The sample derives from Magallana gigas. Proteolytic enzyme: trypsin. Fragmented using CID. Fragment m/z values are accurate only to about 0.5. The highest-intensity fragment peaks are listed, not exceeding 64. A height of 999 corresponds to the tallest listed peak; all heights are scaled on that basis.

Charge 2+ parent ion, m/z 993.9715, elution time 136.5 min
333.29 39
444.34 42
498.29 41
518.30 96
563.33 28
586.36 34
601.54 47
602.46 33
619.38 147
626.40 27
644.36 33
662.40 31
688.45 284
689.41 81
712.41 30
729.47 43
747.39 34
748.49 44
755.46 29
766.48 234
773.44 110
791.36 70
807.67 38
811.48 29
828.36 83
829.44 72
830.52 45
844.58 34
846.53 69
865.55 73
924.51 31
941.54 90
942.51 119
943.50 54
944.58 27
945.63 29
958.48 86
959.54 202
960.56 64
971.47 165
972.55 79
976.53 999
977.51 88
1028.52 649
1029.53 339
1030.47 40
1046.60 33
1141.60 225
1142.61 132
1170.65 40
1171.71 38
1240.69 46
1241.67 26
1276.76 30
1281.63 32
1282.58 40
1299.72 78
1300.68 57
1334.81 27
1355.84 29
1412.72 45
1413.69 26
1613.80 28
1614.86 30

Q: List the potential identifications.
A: EMINSGDVLGPWPEEWK 0.99

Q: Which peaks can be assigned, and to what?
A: [(333.29, "y2"), (444.34, "y3-H2O"), (688.45, "y5"), (689.41, "y5+i"), (729.47, "b7-H2O"), (747.39, "b7"), (828.36, "b8-H2O"), (846.53, "b8"), (941.54, "b9-H2O"), (942.51, "b9-NH3"), (943.50, "b9-NH3+i"), (959.54, "b9"), (960.56, "b9+i"), (971.47, "y7"), (972.55, "y7+i"), (1028.52, "y8"), (1029.53, "y8+i"), (1141.60, "y9"), (1142.61, "y9+i"), (1240.69, "y10"), (1241.67, "y10+i"), (1281.63, "b12-H2O"), (1282.58, "b12-NH3"), (1299.72, "b12"), (1300.68, "b12+i"), (1355.84, "y11"), (1412.72, "y12"), (1413.69, "y12+i"), (1613.80, "y14"), (1614.86, "y14+i")]

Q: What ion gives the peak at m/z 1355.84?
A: Peak at m/z 1355.84, assigned y11: the last 11 residues (DVLGPWPEEWK), charge 1+.

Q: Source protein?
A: Thymidine phosphorylase (A0A8W8J1Q4), residues 64 to 80 (shared; other genes: 1).